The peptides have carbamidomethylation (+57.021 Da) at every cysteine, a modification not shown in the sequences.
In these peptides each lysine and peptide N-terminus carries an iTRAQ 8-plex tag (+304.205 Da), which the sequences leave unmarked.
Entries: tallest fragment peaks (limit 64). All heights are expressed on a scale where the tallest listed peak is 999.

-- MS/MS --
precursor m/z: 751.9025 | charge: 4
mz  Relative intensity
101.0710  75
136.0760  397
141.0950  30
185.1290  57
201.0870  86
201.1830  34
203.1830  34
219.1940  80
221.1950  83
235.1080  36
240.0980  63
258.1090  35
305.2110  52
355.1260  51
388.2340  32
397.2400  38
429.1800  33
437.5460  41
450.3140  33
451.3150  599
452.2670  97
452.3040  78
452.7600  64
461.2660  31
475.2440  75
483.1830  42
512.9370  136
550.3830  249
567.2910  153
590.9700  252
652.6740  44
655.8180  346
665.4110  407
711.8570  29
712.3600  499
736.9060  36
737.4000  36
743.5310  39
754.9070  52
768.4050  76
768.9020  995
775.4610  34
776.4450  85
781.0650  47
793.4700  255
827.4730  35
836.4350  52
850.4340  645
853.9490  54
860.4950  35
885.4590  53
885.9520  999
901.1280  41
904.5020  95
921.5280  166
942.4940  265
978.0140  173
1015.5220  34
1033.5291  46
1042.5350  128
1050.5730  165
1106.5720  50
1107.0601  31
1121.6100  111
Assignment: NRVADSTM[Oxidation]DLLYALAEQQDVK
Confidence in the match: firm, 99%
Calculated mass: 3003.5797 Da | Precursor error: +0.4 ppm | Share of listed intensity explained: 80% | Bond coverage: 13 of 20 | Measured neutral mass: 3003.581 Da
Fragment matches:
885.9520	b13(2+)
768.9020	b11(2+)
850.4340	b12(2+)
451.3150	y1
712.3600	b10(2+)
665.4110	y3
136.0760	imm(Y)
655.8180	b9(2+)
942.4940	b14(2+)
793.4700	y4
550.3830	y2
978.0140	b15(2+)
921.5280	y5
1050.5730	y6
1042.5350	b16(2+)
1121.6100	y7
452.2670	y5-H2O(2+)
904.5020	y5-NH3
201.0870	int. AE
776.4450	y4-NH3
101.0710	imm(Q)
452.7600	y5-NH3(2+)
240.0980	int. EQ-H2O
185.1290	int. AL
305.2110	intact tag
1106.5720	b17(2+)
397.2400	y4(2+)
235.1080	int. YA
860.4950	b5
258.1090	int. EQ
775.4610	y4-H2O
388.2340	y4-H2O(2+)
461.2660	y5(2+)

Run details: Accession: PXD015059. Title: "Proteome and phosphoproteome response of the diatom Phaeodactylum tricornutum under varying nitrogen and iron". Origin (species): Phaeodactylum tricornutum. Recorded for this sample: material: cells. Proteins were subjected to digestion with trypsin. Analysis was carried out on LTQ Orbitrap Velos.